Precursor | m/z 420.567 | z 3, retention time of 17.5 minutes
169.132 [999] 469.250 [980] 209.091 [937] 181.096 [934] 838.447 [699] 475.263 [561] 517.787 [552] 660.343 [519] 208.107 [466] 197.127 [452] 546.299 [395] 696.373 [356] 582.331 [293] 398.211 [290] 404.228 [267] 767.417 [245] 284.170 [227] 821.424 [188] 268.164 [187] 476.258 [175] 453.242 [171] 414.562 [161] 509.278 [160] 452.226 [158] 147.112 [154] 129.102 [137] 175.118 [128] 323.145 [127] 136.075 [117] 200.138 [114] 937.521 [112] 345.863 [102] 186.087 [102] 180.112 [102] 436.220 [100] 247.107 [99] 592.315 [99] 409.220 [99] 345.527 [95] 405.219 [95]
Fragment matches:
129.102 → y1-H2O
147.112 → y1
169.132 → internal PV-CO
186.087 → internal AN
197.127 → internal PV
208.107 → b2-H2O
209.091 → b2-NH3
268.164 → internal PVA
284.170 → y2
323.145 → internal ANH
345.527 → y10+++
345.863 → y10+++ iso1
398.211 → y3
404.228 → b4-H2O
414.562 → precursor-H2O+++
452.226 → y4-NH3
453.242 → internal PVAAN
469.250 → y4
475.263 → b5-H2O
509.278 → y10-NH3++
517.787 → y10++
546.299 → b6-H2O
582.331 → y5
660.343 → b7-H2O
696.373 → y6
767.417 → y7
821.424 → y8-NH3
838.447 → y8
937.521 → y9
Leading candidate: QPPVAANIANHK (prob. 0.99)
PTMs: none
Formula: C55H90N18O16
Calculated monoisotopic mass: 1258.6782 Da
Matched intensity: 83%
Bonds covered: 10 of 11
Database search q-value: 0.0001
Neutral mass: 1258.679 Da
Stretches of unproven order: Q1-P2

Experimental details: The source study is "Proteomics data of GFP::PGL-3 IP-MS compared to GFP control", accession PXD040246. The sample is from Caenorhabditis elegans. Experimental condition: material: embryos; treatment: heat stress (26 °C); extract: GFP-Trap immunoprecipitation. The peptides result from digestion with trypsin. Instrument = Orbitrap Exploris 480; fragmentation = HCD.